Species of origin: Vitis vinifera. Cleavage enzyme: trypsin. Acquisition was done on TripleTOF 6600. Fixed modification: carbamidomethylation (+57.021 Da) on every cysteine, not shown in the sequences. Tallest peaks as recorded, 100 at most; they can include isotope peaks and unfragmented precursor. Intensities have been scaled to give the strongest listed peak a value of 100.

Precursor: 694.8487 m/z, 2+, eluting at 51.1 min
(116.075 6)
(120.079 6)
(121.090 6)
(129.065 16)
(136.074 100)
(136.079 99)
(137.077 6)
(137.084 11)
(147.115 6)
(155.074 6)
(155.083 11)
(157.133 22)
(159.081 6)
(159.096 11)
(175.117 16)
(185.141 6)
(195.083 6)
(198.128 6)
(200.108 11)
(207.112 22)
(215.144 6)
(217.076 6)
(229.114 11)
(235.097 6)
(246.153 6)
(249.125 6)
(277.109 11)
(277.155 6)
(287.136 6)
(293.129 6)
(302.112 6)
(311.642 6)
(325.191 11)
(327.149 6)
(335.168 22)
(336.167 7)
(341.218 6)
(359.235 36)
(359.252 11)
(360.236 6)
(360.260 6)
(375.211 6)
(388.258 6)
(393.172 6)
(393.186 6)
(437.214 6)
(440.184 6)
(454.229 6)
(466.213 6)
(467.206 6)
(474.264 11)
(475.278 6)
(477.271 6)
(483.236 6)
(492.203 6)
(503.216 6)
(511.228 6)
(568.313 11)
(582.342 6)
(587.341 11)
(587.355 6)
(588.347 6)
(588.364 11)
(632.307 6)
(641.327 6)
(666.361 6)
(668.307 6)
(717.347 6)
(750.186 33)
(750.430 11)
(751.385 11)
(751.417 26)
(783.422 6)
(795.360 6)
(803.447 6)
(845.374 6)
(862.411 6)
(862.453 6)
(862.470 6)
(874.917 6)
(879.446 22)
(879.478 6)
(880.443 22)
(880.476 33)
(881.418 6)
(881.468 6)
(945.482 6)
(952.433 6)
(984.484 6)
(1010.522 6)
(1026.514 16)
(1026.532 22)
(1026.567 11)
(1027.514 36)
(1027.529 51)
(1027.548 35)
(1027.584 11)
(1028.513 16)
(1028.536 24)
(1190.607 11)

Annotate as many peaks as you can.
175.117	y1 +R
246.153	y2 +A
359.235	y3 +I
474.264	y4 +D
587.355	y5 +L
750.430	y6 +Y
879.446	y7 +E
1026.532	y8 +F
129.065	b2 +AG
200.108	b3 +A
862.411	y7-NH3
492.203	b5-H2O
440.184	int YFE
120.079	imm. F
136.074	imm. Y
137.077	imm. Y M+1
360.236	y3 M+1
880.443	y7 M+1

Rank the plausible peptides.
1. AGAYFEYLDIAR (99%)

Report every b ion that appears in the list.
b2 and b3.

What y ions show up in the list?
y1, y2, y3, y4, y5, y6, y7 and y8.

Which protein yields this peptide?
Pectinesterase (PME40_1, A0A438F3I2), residues 310 to 321 (other genes whose proteins hold it: 1).